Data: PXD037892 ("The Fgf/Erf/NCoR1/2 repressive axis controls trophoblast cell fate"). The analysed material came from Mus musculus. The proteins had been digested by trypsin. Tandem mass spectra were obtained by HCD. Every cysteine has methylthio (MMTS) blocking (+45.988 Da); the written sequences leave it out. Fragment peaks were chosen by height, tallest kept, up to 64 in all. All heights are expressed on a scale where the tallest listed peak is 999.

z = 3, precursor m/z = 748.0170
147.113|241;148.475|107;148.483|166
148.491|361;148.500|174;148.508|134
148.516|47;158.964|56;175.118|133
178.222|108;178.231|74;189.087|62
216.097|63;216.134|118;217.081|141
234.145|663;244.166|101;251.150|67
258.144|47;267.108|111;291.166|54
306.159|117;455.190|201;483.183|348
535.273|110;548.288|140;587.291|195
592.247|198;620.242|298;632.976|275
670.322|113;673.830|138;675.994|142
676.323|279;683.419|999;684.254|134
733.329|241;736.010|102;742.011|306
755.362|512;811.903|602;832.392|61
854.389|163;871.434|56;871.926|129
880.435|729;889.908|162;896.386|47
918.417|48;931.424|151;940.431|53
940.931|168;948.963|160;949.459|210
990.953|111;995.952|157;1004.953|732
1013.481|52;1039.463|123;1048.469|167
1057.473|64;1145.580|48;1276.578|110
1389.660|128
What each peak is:
mz,ion
147.11,y1
189.09,a2
216.13,y2-H2O
217.08,b2
234.15,y2
251.15,int(HL)
267.11,int(EH)
455.19,a4
483.18,b4
535.27,y5
592.25,a5
620.24,b5
632.98,y16+++
673.83,y12++
675.99,y17+++
676.32,y17+++ isotope
733.33,b6
742.01,prec-H2O+++
755.36,y13++
811.90,y14++
854.39,b14++
871.43,y15-H2O++
871.93,y15-NH3++
880.44,y15++
889.91,b15++
896.39,b7
931.42,b16-H2O++
940.43,b16++
948.96,y16++
949.46,y8
995.95,b17-H2O++
1004.95,b17++
1013.48,y17++
1039.46,b18-H2O++
1048.47,b18++
1145.58,y10
Best candidate: SEEHHLYSNPVREEATESK
Reliability: 0.99
Modifications: none
Chemical formula: C94H144N28O36
Calculated monoisotopic mass: 2241.0298 Da
Mass error: -0.3 ppm
Share of listed intensity explained: 67%
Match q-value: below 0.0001
Protein's organism: Mus musculus
Observed mass: 2241.029 Da
Order not fixed by the main ion series: S1-E2, S8-N9, P10-V11, R12-E14